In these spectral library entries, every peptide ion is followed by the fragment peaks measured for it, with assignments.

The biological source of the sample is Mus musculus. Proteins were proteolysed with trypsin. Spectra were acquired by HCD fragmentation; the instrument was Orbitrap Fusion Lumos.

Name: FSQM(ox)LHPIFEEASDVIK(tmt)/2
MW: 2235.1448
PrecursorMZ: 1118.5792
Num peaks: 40
120.081 120 F immonium
183.149 134 PI-CO internal
211.144 104 PI internal
212.103 75
212.118 113
230.170 313 cleaved tag
235.119 116 HP internal
299.135 98
330.193 114
345.156 120 b3-H2O+
363.166 152 b3+
376.276 670 y1+
446.204 192 b4-CH4SO+
487.255 87 PIFE internal
489.360 365 y2+
510.202 220 b4+
559.288 98 b5-CH4SO+
588.428 567 y3+
595.291 112
616.298 94 PIFEE internal
668.352 273
687.334 88 PIFEEA internal
696.346 247 b6-CH4SO+
703.455 164 y4+
732.350 170 a6+
760.345 98 b6+
790.487 232 y5+
798.435 92 y12-H2O++
798.937 216
861.524 253 y6+
889.393 206
990.567 166 y7+
1087.081 134
1266.678 261 y9+
1267.681 284 y9+ 13C
1380.764 115
1459.806 89
1476.814 548 y11+
1477.817 999
1614.876 72
Assignment confidence: 0.99

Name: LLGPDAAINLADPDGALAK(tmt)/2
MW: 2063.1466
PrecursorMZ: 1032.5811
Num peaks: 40
178.198 83
178.205 147
213.087 84 PD internal
230.170 176 cleaved tag
270.108 122 GPD internal
284.124 104 PDA internal
341.145 101 GPDA internal
355.161 79 PDAA internal
376.276 265 y1+
384.187 47
408.224 46
409.208 60
412.182 98
426.234 49
436.219 54
447.313 218 y2+
450.271 55
454.229 65 PDGAL internal
478.266 39 b5-H2O+
480.245 103
497.272 83
507.256 39
522.292 50
525.267 127 PDGALA internal
560.397 143 y3+
593.330 61
610.355 41 a7+
622.282 43
631.433 47 y4+
638.351 74 b7+
688.455 392 y5+
735.366 34
803.483 53 y6+
882.524 47 y7-H2O+
900.534 999 y7+
1015.561 145 y8+
1086.598 152 y9+
1199.682 70 y10+
1313.724 135 y11+
1426.810 50 y12+
Assignment confidence: 0.99

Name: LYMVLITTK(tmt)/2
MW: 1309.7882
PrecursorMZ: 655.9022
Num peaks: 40
120.081 58
136.076 315 Y immonium
175.119 53
178.200 201
178.207 73
185.165 57 VL-CO internal
199.180 77 LI-CO internal
203.121 158 MV-CO internal
213.160 84 VL internal
227.175 97 LI internal
230.170 461 cleaved tag
231.116 196 MV internal
249.160 712 a2+
267.116 69 YM-CO internal
277.155 999 b2+
295.111 155 YM internal
315.259 57
326.244 57 VLI internal
343.254 127
344.200 95 MVL internal
363.174 60
376.276 471 y1+
394.179 114 YMV internal
408.195 282 b3+
433.297 129
456.338 236
477.323 420 y2+
507.263 56 b4+
548.324 75
555.406 179
578.371 857 y3+
691.455 566 y4+
695.392 53
804.538 328 y5+
805.541 425
903.605 81 y6+
904.609 170
1035.649 99
1154.704 53
1157.715 64
Assignment confidence: 0.99

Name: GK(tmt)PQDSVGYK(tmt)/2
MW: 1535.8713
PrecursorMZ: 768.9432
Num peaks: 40
178.199 332
178.205 429
230.170 807 cleaved tag
313.244 72
341.146 66 PQD internal
376.276 373 y1+
386.261 100
415.288 856 b2+
539.342 77 y2+
596.361 327 y3+
690.418 64
695.432 85 y4+
737.412 667 b5-H2O+
755.426 325 b5+
760.929 85
782.462 339 y5+
783.466 357
857.506 212
858.510 219
897.491 109 y6+
898.493 168
929.550 73
942.530 111
965.475 102
966.476 117
999.549 109
1012.584 70
1026.550 65
1122.603 335 y8+
1123.606 999
1162.617 148
1180.629 84
1300.695 69
1301.702 73
1302.705 153
1308.721 119
1362.733 87
1379.760 220
1380.757 839
1383.767 140
Assignment confidence: 0.99